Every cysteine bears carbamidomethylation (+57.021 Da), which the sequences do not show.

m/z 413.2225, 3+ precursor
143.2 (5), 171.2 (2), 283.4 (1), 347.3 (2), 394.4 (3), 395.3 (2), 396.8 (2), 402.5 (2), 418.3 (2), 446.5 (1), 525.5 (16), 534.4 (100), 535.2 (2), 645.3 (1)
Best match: GIDHAVNLAAEK (prob. 0.90)
Modifications: none; Matched intensity: 93%; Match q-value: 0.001; Protein: Chaperonin GroEL (groEL, P0C923); Organism: Borreliella burgdorferi; Order not shown by the fragments: D3-V6, N7-L8, A10-K12
Peaks accounted for:
a2: 143.2
b2: 171.2
y3: 347.3
y11+++: 394.4
y4: 418.3
y10-H2O++: 525.5
y10++: 534.4
y6: 645.3

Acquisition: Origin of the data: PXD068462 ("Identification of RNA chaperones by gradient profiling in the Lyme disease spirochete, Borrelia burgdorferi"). Taxon: Borreliella burgdorferi. Sample conditions: run type: fraction series; strain: B31-5A4; material: cell lysate; medium: BSK-II medium; extract: glycerol gradient 10-40% fraction; fraction: fraction 7. Protease for the digest: trypsin. Fragment spectra were generated by CID and measured on LTQ Orbitrap Velos. Fragment m/z values are accurate only to about 0.5.